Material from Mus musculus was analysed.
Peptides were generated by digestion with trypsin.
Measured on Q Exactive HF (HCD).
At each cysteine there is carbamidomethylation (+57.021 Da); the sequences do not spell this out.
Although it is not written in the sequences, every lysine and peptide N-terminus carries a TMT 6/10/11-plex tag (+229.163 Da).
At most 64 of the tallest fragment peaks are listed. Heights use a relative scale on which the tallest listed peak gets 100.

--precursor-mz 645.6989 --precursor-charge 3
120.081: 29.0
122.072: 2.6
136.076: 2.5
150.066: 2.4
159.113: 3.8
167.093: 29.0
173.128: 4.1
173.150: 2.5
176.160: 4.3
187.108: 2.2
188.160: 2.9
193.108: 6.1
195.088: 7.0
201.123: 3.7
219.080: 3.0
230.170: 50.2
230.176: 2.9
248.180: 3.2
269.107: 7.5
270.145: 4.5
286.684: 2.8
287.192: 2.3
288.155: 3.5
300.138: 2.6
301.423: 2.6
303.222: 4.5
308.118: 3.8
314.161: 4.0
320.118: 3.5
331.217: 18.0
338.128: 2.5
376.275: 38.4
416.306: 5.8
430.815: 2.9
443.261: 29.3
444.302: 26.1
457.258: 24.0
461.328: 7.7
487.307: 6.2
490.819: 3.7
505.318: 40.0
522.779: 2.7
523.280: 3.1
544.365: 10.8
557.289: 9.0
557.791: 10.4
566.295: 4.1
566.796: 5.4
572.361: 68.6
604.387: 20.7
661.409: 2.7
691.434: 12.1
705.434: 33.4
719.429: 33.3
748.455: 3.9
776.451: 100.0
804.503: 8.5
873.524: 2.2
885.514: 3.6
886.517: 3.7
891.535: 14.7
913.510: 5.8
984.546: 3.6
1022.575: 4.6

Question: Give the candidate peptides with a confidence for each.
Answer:
#1 TLQFGHMSVTVEK | 99%

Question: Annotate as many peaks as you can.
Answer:
776.451  b5
572.361  b3
230.170  cleaved tag
505.318  y2
376.275  y1
705.434  y4
719.429  b4
120.081  Imm-F
167.093  internal-GH-CO
444.302  b2
457.258  b6^2
604.387  y3
331.217  b1
891.535  y6
691.434  a4
544.365  a3
557.791  b8-H2O^2 isotope
557.289  b8-H2O^2
804.503  y5
269.107  internal-HM
195.088  internal-GH
487.307  y2-H2O
416.306  a2
913.510  b6
566.796  b8^2 isotope
1022.575  y7
270.145  internal-SVT-H2O
303.222  a1
173.128  internal-VT-CO
566.295  b8^2
748.455  a5
159.113  internal-SV-CO
886.517  a6 isotope
201.123  internal-VT
885.514  a6
288.155  internal-SVT
523.280  b7^2 isotope
219.080  internal-MS
522.779  b7^2
187.108  internal-SV
873.524  y6-H2O

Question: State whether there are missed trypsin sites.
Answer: Count: 0.

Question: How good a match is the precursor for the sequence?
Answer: With a calculated m/z of 645.6973, the error comes to +2.5 ppm.

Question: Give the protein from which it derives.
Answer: Laminin subunit alpha-5 (Lama5, Q61001), residues 2840 to 2852; the same sequence is also encoded elsewhere (other genes: 1).